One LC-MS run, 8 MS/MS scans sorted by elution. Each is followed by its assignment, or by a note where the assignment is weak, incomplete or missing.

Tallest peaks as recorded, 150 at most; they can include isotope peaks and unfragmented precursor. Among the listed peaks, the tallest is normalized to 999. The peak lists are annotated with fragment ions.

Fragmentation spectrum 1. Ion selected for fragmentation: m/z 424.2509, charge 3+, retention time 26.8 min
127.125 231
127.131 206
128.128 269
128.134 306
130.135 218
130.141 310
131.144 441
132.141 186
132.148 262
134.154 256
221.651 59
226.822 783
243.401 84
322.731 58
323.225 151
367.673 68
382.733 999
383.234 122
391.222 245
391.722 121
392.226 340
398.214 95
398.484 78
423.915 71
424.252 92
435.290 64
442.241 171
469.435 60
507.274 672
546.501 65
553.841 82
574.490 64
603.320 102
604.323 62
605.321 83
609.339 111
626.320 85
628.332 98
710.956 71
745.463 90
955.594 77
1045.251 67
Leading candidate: not identified

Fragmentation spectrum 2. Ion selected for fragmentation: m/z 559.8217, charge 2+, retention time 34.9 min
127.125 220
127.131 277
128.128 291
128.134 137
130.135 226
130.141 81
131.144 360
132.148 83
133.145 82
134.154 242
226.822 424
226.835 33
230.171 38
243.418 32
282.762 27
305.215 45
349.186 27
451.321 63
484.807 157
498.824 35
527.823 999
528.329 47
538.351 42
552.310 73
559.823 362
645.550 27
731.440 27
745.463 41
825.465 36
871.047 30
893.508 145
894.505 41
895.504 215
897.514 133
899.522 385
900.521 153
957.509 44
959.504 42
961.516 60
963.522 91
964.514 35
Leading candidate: none found

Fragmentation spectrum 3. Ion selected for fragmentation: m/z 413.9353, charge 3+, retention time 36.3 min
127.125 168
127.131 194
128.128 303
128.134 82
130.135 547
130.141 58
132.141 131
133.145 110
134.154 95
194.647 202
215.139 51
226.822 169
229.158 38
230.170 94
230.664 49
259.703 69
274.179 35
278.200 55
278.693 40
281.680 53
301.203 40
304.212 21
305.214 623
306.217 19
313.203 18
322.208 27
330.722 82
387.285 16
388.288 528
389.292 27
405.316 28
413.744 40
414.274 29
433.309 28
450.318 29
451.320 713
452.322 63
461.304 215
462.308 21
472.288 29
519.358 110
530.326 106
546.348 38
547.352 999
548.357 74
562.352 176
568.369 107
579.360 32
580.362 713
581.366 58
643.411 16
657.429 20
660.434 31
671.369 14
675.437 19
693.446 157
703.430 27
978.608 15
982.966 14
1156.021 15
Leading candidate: unknown

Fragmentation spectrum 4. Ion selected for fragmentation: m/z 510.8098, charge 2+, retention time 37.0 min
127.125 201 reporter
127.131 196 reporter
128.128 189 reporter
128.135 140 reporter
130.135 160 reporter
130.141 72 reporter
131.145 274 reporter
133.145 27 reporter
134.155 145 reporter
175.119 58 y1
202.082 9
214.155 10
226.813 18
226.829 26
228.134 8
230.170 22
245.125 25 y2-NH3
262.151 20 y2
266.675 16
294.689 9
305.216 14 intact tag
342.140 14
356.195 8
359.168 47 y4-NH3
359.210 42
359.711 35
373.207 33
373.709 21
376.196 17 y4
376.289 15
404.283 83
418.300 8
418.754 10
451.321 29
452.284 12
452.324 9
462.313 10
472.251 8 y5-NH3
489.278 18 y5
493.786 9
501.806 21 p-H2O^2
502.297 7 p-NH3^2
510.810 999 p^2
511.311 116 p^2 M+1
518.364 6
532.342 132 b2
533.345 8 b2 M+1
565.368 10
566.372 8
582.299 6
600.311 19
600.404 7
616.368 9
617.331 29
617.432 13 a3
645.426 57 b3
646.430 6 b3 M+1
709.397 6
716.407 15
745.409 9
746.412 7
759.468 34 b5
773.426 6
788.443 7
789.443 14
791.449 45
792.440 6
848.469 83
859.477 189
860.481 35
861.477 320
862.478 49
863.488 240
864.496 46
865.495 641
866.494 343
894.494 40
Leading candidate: [TMTpro]-NLLGGSR
Chance of being right: 0.35

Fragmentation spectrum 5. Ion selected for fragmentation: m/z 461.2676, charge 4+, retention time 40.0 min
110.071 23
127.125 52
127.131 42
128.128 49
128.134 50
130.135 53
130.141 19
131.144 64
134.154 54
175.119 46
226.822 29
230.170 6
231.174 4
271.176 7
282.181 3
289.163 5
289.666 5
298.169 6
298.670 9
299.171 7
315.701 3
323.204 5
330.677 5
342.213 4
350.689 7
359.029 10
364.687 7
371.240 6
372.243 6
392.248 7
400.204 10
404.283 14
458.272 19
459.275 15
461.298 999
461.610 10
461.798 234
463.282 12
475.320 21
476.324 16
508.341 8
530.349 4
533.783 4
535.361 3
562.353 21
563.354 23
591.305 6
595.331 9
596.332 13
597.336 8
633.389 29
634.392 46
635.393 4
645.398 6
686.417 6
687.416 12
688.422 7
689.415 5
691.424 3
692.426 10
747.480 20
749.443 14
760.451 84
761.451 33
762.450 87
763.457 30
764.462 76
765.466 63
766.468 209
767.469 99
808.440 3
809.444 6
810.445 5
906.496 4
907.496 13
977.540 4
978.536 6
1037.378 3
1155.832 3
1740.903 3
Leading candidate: unassigned
A peptide near this m/z would explain some peaks: [TMTpro]-VAPGGVHSPVR (3+), giving y1 175.119, y3 371.240, y4 458.272, b2 475.320, y5 595.331, b5 686.417, y8 808.440

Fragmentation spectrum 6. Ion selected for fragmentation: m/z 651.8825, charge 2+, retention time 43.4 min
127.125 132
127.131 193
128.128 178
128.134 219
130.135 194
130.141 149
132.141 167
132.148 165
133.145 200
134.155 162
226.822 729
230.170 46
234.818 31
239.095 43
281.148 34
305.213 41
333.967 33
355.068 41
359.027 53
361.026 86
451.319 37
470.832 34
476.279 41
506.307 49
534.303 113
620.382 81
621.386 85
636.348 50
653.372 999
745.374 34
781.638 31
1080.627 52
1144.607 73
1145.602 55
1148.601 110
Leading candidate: no confident match

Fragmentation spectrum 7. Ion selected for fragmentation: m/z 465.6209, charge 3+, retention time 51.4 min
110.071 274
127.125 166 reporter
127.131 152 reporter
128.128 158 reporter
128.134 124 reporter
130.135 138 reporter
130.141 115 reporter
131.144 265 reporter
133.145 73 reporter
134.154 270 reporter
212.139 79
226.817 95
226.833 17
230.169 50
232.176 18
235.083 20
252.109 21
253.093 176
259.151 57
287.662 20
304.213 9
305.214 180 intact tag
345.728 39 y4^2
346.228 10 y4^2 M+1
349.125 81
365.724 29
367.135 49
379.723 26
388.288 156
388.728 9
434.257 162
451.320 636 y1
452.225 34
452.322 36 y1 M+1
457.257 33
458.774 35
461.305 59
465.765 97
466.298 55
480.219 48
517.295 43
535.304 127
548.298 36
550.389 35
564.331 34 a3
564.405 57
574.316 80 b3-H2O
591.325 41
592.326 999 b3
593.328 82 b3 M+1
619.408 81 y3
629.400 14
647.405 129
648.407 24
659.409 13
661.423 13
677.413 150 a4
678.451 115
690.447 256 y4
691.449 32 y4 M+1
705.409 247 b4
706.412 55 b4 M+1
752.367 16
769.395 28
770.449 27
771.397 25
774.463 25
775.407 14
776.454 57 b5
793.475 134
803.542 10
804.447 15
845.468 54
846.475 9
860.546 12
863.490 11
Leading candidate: [TMTpro]-DATLAAPK[TMTpro]
Chance of being right: 0.40

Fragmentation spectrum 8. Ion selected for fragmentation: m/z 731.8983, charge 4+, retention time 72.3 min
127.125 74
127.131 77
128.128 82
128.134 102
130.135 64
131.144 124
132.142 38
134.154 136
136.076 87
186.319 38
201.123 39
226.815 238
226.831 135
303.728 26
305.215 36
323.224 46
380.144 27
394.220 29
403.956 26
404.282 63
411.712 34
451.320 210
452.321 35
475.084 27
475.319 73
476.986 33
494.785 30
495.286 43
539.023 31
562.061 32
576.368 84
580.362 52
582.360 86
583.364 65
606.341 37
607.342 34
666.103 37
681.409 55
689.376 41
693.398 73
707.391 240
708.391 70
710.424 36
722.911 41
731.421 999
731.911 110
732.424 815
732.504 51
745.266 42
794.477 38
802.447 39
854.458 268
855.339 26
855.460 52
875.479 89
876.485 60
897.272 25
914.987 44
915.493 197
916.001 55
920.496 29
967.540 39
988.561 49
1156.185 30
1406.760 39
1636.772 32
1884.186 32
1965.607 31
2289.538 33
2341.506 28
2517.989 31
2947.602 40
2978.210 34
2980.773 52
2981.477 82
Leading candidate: not identified

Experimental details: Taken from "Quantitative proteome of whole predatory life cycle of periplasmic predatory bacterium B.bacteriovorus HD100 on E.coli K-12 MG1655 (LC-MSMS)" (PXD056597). The sample material stems from Bdellovibrio bacteriovorus HD100. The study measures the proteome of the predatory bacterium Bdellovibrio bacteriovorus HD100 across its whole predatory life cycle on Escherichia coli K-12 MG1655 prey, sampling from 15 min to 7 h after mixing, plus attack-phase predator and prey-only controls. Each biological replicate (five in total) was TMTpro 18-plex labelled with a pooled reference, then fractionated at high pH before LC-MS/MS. Sample details: strain: HD100 and K-12 MG1655; material: cell pellet; genotype: wild type; medium: Ca/HEPES buffer. Proteolysis: trypsin. MS/MS acquired on Orbitrap Fusion Lumos.